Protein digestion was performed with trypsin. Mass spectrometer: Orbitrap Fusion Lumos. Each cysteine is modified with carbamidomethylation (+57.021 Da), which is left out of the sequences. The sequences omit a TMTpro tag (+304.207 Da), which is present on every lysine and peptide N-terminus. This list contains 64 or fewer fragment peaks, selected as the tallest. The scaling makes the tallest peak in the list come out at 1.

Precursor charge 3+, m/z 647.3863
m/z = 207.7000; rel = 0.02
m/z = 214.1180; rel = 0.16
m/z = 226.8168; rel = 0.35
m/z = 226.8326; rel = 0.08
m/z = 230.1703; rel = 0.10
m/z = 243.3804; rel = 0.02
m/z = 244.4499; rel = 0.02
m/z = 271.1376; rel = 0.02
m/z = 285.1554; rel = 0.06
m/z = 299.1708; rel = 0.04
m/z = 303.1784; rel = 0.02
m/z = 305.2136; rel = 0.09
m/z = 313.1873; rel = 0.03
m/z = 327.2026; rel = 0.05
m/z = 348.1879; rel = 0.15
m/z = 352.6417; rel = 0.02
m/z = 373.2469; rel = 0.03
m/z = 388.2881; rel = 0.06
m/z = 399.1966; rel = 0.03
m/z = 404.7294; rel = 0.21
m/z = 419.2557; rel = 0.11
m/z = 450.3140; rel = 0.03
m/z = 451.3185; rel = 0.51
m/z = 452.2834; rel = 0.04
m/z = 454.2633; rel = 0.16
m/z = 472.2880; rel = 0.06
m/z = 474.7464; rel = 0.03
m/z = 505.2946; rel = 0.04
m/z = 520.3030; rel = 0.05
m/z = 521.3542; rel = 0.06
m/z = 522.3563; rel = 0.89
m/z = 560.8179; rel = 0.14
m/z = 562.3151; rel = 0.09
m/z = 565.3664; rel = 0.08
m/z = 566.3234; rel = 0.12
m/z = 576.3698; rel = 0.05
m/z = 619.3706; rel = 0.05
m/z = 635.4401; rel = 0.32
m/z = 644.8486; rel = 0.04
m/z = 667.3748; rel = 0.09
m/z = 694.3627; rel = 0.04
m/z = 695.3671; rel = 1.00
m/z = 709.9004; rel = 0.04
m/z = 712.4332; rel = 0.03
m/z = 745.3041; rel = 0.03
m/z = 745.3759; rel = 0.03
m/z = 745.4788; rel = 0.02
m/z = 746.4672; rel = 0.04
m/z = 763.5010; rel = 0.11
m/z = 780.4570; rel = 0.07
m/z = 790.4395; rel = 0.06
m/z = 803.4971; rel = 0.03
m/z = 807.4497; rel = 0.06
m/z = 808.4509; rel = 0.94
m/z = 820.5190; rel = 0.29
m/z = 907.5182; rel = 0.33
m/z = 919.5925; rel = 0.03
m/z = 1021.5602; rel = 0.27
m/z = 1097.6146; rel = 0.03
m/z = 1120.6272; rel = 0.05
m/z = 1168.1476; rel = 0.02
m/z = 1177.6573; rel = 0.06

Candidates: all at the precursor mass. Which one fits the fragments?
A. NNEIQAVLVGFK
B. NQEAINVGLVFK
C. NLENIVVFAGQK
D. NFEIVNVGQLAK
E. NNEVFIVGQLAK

Select D (NFEIVNVGQLAK). Totals of matched b and y ions: 2 for A, 2 for B, 2 for C, 14 for D and 10 for E.

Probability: 99%
Peak annotations:
214.1180,int(VN)
271.1376,int(NVG)
285.1554,int(VGQ)
299.1708,int(GQL)
305.2136,whole tag
313.1873,int(VNV)
327.2026,int(IVN)
399.1966,int(NVGQ)
419.2557,b1
451.3185,y1
522.3563,y2
566.3234,b2
635.4401,y3
667.3748,a3
695.3671,b3
746.4672,y4-NH3
763.5010,y4
780.4570,a4
790.4395,b4-H2O
803.4971,y5-NH3
808.4509,b4
820.5190,y5
907.5182,b5
919.5925,y6
1021.5602,b6
1120.6272,b7
1177.6573,b8